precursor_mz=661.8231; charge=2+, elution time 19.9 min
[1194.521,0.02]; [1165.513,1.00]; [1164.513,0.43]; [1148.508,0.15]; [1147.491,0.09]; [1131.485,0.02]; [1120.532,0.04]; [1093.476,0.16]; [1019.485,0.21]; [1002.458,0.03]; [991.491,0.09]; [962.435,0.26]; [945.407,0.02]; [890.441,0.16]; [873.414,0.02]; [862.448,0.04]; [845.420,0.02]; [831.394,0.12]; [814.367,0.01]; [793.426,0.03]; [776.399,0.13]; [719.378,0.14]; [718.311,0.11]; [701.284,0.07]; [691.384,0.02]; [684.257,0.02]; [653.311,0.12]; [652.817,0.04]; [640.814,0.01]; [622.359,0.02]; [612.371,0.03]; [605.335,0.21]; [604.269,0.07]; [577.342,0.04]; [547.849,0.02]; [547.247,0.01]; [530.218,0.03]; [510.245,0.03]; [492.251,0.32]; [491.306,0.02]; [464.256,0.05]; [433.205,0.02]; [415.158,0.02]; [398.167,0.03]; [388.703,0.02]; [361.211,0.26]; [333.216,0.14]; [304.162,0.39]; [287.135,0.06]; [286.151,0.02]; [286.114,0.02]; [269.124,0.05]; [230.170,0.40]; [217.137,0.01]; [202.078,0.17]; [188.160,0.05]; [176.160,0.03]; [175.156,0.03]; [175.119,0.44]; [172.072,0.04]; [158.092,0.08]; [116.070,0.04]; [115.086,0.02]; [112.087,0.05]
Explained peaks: 112.087 imm R-NH3, 158.092 y1-NH3, 172.072 NG internal, 175.119 y1, 230.170 intact tag, 286.114 NGN internal, 286.151 y2-H2O, 287.135 y2-NH3, 304.162 y2, 333.216 a1, 361.211 b1, 415.158 NGNE internal, 433.205 y3, 464.256 a2, 492.251 b2, 530.218 y4-NH3, 547.247 y4, 577.342 a3, 604.269 y5, 605.335 b3, 652.817 prec-H2O^2, 653.311 prec-NH3^2, 691.384 a4, 701.284 y6-NH3, 718.311 y6, 719.378 b4, 776.399 b5, 814.367 y7-NH3, 831.394 y7, 862.448 a6, 873.414 b6-NH3, 890.441 b6, 945.407 y8-NH3, 962.435 y8, 991.491 a7, 1002.458 b7-NH3, 1019.485 b7
Best candidate: [TMT6plex]-MMINGNEER (99%)
Mods: a TMT 6/10/11-plex tag on the N-terminus
Calculated mass: 1321.6321 Da
Precursor error: -0.4 ppm
Backbone bonds with an ion: 8 of 8
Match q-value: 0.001
Stretches of unproven order: none

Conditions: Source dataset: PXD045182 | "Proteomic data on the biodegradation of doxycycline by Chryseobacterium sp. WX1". The sample is from Chryseobacterium sp. P567. Sample details: strain: WX1; material: cells; time: 24 h; medium: doxycycline degradation medium. Peptides were produced with trypsin as the protease. Fragment spectra were generated by HCD and measured on Orbitrap Exploris 480.